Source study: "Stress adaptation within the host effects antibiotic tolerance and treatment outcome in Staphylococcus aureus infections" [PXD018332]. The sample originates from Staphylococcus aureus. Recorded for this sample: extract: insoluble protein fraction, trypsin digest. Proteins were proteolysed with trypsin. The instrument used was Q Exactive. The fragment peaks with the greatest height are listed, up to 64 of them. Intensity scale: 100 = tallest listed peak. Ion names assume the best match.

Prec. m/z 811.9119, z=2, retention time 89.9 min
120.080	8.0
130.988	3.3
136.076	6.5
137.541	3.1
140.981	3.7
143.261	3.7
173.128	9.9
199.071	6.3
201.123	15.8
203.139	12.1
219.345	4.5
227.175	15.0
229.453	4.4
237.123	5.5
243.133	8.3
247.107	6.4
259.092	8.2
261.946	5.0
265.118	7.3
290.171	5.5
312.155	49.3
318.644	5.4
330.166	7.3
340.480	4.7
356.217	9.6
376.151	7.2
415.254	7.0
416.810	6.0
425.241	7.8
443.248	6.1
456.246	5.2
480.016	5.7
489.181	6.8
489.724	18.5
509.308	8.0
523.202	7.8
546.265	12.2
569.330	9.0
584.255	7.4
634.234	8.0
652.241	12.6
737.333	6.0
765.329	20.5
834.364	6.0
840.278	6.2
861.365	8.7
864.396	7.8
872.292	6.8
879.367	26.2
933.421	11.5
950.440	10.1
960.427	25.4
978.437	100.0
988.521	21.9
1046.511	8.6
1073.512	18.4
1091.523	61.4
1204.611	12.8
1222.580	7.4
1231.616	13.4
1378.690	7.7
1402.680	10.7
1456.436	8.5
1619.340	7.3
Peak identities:
203.14 → y2
290.17 → y3
265.12 → b2
523.20 → b4
652.24 → b5
765.33 → b6
879.37 → b7
978.44 → b8
1091.52 → b9
1204.61 → b10
247.11 → b2-H2O
376.15 → b3-H2O
634.23 → b5-H2O
861.37 → b7-H2O
960.43 → b8-H2O
1073.51 → b9-H2O
1402.68 → b12-H2O
237.12 → a2
737.33 → a6
950.44 → a8
173.13 → int SL-CO
201.12 → int SL
227.18 → int LL
243.13 → int EL
259.09 → int EE
312.16 → int LES-H2O
330.17 → int LES
356.22 → int LLE
443.25 → int LLES
456.25 → int ELNV
489.18 → int TEEE
136.08 → imm. Y
Peptide matches:
#1 YTEEELNVLLESLA - 0.99
Mods: none
Backbone bonds with an ion: 10 of 13
Protein match: 33 kDa chaperonin (hslO, P64400)
Protein's organism: Staphylococcus aureus
Precursor neutral mass: 1621.809 Da
Order taken from the database: Y1-T2, L13-A14